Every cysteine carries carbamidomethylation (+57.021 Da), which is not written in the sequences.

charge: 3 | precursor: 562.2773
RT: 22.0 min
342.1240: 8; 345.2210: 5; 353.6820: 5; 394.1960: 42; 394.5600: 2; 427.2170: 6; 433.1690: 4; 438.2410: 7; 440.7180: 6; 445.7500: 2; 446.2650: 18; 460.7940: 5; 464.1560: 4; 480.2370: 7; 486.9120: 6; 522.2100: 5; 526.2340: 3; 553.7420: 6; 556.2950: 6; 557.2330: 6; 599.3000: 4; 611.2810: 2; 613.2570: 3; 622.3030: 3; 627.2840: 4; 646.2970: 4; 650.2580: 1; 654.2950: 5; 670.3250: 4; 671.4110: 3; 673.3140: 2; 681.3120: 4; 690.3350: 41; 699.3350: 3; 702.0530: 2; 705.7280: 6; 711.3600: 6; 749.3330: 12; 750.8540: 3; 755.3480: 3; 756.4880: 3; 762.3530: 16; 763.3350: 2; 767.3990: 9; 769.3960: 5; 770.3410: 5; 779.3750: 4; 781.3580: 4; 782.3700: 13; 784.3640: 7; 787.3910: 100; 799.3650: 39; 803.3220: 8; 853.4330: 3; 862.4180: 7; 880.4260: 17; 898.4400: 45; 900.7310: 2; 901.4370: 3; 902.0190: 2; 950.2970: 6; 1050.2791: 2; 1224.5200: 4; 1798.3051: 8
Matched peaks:
m/z 342.1240: internal-PED
m/z 345.2210: y3
m/z 394.1960: y7++
m/z 427.2170: internal-TVPE
m/z 440.7180: b9-H2O++
m/z 446.2650: y4
m/z 526.2340: b5
m/z 611.2810: b12-H2O++
m/z 627.2840: b6
m/z 673.3140: y6-NH3
m/z 690.3350: y6
m/z 749.3330: y14-NH3++
m/z 781.3580: b8-H2O
m/z 787.3910: y7
m/z 799.3650: b8
m/z 880.4260: b9-H2O
m/z 898.4400: b9
Suggested sequence: GLSMHTATVPEDTLGR
Confidence: 0.90
Modifications: none
Molecular formula: C70H117N21O25S
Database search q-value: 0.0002
Residues whose order the peaks leave open: G1-H5, A7-T8, E11-D12, L14-R16

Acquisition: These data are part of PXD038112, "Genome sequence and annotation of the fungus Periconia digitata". The sample comes from Periconia digitata. Digestion protease: trypsin. Run on timsTOF Pro.